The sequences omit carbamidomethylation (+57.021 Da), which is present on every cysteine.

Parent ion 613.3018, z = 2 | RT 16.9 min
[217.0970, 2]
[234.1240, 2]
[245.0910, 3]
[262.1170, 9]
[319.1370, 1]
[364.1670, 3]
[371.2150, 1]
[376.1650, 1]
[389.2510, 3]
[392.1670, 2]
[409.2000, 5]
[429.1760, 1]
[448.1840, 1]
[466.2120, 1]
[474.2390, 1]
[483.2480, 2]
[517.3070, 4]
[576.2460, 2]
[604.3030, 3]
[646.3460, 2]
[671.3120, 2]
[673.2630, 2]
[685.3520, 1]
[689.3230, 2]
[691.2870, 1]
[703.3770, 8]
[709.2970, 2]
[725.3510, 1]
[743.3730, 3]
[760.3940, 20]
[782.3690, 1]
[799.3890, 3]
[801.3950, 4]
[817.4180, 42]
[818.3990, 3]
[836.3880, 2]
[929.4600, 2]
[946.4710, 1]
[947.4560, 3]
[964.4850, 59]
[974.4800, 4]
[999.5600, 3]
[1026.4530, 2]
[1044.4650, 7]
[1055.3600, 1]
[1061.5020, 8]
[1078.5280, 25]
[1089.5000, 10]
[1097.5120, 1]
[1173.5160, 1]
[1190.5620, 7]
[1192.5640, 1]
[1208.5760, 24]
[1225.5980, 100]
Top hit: FNFGGGEQNKK
Match probability: 99%
Close rivals: n/a
Calculated monoisotopic mass: 1224.5887 Da; Precursor error: +0.3 ppm; Share of listed intensity explained: 75%; Species: Flavobacterium johnsoniae; Stretches of unproven order: N9-K11
Peak labels:
| m/z | ion |
|---|---|
| 389.2510 | y3+ |
| 517.3070 | y4+ |
| 646.3460 | y5+ |
| 703.3770 | y6+ |
| 760.3940 | y7+ |
| 817.4180 | y8+ |
| 964.4850 | y9+ |
| 1078.5280 | y10+ |
| 262.1170 | b2+ |
| 466.2120 | b4+ |
| 709.2970 | b7+ |
| 685.3520 | y6-H2O+ |
| 743.3730 | y7-NH3+ |
| 946.4710 | y9-H2O+ |
| 947.4560 | y9-NH3+ |
| 474.2390 | y9-NH3++ |
| 1061.5020 | y10-NH3+ |
| 245.0910 | b2-NH3+ |
| 392.1670 | b3-NH3+ |
| 691.2870 | b7-H2O+ |
| 234.1240 | a2+ |
| 604.3030 | parent-H2O++ |
| 1225.5980 | parent+ |
| 429.1760 | int GEQN |

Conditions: The sample was taken from Flavobacterium johnsoniae. Protease for the digest: trypsin. Instrument used: timsTOF Pro.